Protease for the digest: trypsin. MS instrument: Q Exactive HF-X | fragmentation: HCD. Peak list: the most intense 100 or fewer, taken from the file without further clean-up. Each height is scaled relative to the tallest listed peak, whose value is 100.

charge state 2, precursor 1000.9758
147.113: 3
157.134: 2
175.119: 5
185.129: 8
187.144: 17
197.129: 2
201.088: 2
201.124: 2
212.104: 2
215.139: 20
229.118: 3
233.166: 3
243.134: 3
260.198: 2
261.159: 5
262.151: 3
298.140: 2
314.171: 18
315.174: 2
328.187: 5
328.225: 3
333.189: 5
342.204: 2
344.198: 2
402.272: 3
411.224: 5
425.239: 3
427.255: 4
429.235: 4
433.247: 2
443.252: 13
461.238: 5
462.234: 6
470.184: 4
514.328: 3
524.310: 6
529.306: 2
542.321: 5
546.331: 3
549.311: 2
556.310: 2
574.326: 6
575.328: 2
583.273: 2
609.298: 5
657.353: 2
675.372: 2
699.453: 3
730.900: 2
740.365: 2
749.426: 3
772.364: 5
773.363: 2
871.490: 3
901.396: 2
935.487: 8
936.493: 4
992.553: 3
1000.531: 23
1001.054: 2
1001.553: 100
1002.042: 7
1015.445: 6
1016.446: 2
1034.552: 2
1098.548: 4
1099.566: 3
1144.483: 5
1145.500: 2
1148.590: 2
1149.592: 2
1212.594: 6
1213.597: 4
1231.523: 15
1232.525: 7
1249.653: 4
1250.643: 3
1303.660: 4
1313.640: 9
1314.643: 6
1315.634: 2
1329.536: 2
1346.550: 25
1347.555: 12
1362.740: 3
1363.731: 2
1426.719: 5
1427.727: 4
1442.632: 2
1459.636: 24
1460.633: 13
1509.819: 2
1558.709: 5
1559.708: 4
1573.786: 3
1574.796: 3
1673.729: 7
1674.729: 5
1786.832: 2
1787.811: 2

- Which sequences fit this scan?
  TLLDVLDSENEYFEASR, near certain

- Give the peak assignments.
  175.119 is y1, 187.144 is a2, 197.129 is b2-H2O, 201.088 is int. EA, 201.124 is int. LD-CO, 215.139 is b2, 229.118 is int. LD, 262.151 is y2, 328.187 is int. LDV, 328.225 is b3, 333.189 is y3, 342.204 is int. LLD, 425.239 is b4-H2O, 443.252 is b4, 462.234 is y4, 514.328 is a5, 524.310 is b5-H2O, 542.321 is b5, 609.298 is y5, 772.364 is y6, 773.363 is y6 M+1, 901.396 is y7, 1015.445 is y8, 1016.446 is y8 M+1, 1144.483 is y9, 1231.523 is y10, 1232.525 is y10 M+1, 1329.536 is y11-NH3, 1346.550 is y11, 1347.555 is y11 M+1, 1442.632 is y12-NH3, 1459.636 is y12, 1460.633 is y12 M+1, 1558.709 is y13, 1559.708 is y13 M+1, 1673.729 is y14, 1674.729 is y14 M+1, 1786.832 is y15
Likely interfering peptide: IAELFLTNYGESLM[+15.9949]AALK (2+), giving 147.113 is y1, 185.129 is b2, 260.198 is y2, 314.171 is b3, 402.272 is y4, 427.255 is b4, 549.311 is y5, 574.326 is b5, 749.426 is y7, 935.487 is y9, 1098.548 is y10, 1212.594 is y11, 1313.640 is y12, 1426.719 is y13, 1573.786 is y14